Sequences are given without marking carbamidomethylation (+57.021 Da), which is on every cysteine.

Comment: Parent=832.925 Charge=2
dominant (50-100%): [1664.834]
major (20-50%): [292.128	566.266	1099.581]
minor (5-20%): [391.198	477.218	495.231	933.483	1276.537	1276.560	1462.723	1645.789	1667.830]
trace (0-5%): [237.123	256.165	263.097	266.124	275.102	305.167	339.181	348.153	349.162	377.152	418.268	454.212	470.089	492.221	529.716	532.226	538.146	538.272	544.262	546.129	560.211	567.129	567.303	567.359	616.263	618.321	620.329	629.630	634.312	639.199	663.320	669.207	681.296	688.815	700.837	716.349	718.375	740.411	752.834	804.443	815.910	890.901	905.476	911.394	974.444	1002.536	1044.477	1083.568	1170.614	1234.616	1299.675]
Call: AASHQAPPPAGFDLTGK
Confidence in the match: fairly confident
Mods: none
Molecular formula: C74H113N21O23
Monoisotopic mass: 1663.8318 Da
Explained intensity: 49%
Cleavages seen: 6 of 16
Organism: Caulobacter vibrioides
Measured neutral mass: 1663.835 Da
Stretches of unproven order: A1-S3, H4-Q5, P9-D13, L14-K17
Explained peaks:
p: 1664.834
b6: 566.266
y11: 1099.581
b5: 495.231
b5-H2O: 477.218
y9: 905.476
y14 2+: 718.375
b7: 663.320
y4: 418.268
b4-H2O: 349.162
y10: 1002.536
a6: 538.272
y12: 1170.614

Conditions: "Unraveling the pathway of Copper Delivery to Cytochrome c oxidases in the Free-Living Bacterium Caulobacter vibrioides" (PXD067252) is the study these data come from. The material is from Caulobacter vibrioides NA1000. The study examines how Caulobacter vibrioides delivers copper to its aa3-type and cbb3-type cytochrome c oxidases, including the roles of the FixI ATPase, the PccA chaperone, CtaG and the outer membrane receptor TccA. Label-free proteomics compared whole-cell proteomes of wild type and Cu-trafficking or oxidase mutants, and of cells grown aerobically or microaerobically in PYE medium. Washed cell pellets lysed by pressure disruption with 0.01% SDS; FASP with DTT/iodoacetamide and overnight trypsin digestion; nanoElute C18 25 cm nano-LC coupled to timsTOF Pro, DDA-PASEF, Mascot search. Sample details: strain: NA1000; material: whole cells. The proteins underwent trypsin digestion. The experiment used timsTOF Pro as its mass spectrometer.